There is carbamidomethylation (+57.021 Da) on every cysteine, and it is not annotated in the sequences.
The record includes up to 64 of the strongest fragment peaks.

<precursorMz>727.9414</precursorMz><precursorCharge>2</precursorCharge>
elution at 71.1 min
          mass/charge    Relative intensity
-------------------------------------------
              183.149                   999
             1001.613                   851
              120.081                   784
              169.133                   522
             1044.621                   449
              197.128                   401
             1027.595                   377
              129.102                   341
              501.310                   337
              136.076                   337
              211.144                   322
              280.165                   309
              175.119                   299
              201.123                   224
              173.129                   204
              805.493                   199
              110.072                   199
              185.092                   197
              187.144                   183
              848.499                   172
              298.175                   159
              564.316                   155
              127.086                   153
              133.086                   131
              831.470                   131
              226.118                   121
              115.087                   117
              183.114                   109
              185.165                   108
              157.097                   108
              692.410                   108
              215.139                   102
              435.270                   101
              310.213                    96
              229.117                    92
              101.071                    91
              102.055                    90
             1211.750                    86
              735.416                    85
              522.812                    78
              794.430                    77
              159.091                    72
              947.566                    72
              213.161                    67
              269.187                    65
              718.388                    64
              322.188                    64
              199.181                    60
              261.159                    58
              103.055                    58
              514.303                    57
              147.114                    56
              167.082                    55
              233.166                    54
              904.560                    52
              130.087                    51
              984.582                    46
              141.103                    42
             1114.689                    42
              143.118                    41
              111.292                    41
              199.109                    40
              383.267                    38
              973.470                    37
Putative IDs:
1) ISPLPVLK[Carbamyl]EIFR, 0.45
2) ISPLPVIK[Carbamyl]EIFR, 0.45
I/L variants: identical fragment masses.
Marked peaks (top candidate): [(102.055, "imm. E"), (120.081, "imm. F"), (173.129, "a2"), (175.119, "y1"), (183.114, "b2-H2O"), (201.123, "b2"), (280.165, "b3-H2O"), (298.175, "b3"), (310.213, "internal LPV"), (322.188, "y2"), (435.270, "y3"), (514.303, "y8-NH3²⁺"), (522.812, "y8²⁺"), (564.316, "y4"), (718.388, "y5-NH3"), (735.416, "y5"), (831.470, "y6-NH3"), (848.499, "y6"), (947.566, "y7"), (1027.595, "y8-NH3"), (1044.621, "y8")]

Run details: Enzyme used for proteolysis: trypsin. These are HCD spectra.